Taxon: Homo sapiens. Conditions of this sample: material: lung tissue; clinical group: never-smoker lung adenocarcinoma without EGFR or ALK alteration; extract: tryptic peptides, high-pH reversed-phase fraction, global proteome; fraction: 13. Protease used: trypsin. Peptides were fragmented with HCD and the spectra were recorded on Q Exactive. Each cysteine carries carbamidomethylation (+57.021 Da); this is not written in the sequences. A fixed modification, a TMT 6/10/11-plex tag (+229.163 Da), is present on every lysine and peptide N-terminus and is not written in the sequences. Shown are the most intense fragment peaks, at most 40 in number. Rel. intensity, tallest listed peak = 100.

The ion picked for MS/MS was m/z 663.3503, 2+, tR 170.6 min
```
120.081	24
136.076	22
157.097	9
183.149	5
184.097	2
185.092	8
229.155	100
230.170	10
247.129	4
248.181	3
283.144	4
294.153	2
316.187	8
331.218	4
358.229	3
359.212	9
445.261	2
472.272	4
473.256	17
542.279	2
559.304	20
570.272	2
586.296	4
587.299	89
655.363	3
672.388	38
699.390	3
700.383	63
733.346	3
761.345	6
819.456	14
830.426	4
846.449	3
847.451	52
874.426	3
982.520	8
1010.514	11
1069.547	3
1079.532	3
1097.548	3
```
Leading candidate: ENNIFYSPI
Posterior probability: 99%
Runners-up: -
PTMs: only the fixed ones | Chemical formula: C59[13C]4H93N12[15N]O18 | Calculated mass: 1324.6866 Da | Precursor error: -0.4 ppm | Order not shown by the fragments: P8-I9
Annotation: 229.155 y2 +PI, 316.187 y3 +S, 359.212 b1 +E, 473.256 b2 +N, 587.299 b3 +N, 700.383 b4 +I, 847.451 b5 +F, 1010.514 b6 +Y, 1097.548 b7 +S, 570.272 b3-17, 830.426 b5-17, 1079.532 b7-18, 331.218 a1, 445.261 a2, 559.304 a3, 672.388 a4, 819.456 a5, 982.520 a6, 1069.547 a7, 157.097 internal-SP-28, 185.092 internal-SP, 120.081 imm(F), 136.076 imm(Y), 230.170 intact tag